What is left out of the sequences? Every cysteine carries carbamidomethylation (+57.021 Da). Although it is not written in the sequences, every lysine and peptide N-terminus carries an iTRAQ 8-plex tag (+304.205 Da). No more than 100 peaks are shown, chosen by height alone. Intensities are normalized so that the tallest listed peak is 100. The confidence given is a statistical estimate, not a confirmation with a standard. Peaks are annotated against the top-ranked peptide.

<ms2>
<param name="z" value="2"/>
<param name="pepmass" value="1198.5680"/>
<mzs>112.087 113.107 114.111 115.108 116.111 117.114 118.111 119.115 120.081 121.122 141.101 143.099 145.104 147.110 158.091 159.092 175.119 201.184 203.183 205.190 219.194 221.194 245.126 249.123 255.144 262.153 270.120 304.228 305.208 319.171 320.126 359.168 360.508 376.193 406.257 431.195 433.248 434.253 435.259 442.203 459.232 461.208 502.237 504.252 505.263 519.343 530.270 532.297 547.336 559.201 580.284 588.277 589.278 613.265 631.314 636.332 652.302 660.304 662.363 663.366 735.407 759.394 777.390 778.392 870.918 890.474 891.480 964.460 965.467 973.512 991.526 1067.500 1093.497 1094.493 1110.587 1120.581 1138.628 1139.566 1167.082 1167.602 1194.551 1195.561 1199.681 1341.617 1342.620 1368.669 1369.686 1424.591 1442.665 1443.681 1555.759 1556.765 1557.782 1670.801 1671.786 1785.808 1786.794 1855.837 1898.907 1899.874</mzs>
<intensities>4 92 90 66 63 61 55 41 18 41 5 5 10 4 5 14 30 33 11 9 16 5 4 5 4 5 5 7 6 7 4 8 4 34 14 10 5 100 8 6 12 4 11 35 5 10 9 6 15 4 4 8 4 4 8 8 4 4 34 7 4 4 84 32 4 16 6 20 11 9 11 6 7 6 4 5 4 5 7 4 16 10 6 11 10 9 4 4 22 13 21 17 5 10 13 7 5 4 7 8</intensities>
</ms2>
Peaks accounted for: 112.087 immonium R-NH3, 113.107 reporter, 114.111 reporter, 115.108 reporter, 116.111 reporter, 117.114 reporter, 118.111 reporter, 119.115 reporter, 121.122 reporter, 158.091 y1-NH3, 159.092 immonium W, 175.119 y1, 245.126 y2-NH3, 249.123 internal TF, 262.153 y2, 319.171 y3, 320.126 internal TAM[+15.9949], 359.168 y4-NH3, 376.193 y4, 406.257 a1, 434.253 b1, 435.259 b1 iso1, 459.232 y5-CH4SO, 519.343 a2, 530.270 y6-CH4SO, 547.336 b2, 631.314 y7-CH4SO, 662.363 b3, 663.366 b3 iso1, 777.390 b4, 778.392 b4 iso1, 890.474 b5, 891.480 b5 iso1, 964.460 y9-CH4SO, 965.467 y9-CH4SO iso1, 973.512 b6-H2O, 991.526 b6, 1093.497 y10-CH4SO, 1094.493 y10-CH4SO iso1, 1120.581 b7-H2O, 1194.551 y11-CH4SO, 1195.561 y11-CH4SO iso1, 1341.617 y12-CH4SO, 1342.620 y12-CH4SO iso1, 1368.669 b9, 1442.665 y13-CH4SO, 1785.808 y16-CH4SO
Putative peptide: ELDDITFTEWFTAM[+15.9949]GGSR [very strong, 98%]
PTMs: oxidation on M14
Matched intensity: 73%
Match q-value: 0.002
Source protein: Zeta-carotene desaturase, chloroplastic/chromoplastic (ZDS, B7FPC4)
Observed mass: 2395.121 Da
Residues whose order the peaks leave open: F7-E9, W10-M14

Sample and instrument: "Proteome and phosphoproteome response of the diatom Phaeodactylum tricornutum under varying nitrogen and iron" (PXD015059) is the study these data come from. The sample material stems from Phaeodactylum tricornutum. The sample: material: cells. The sample was digested using trypsin. The mass spectrometer used for acquisition was LTQ Orbitrap Velos.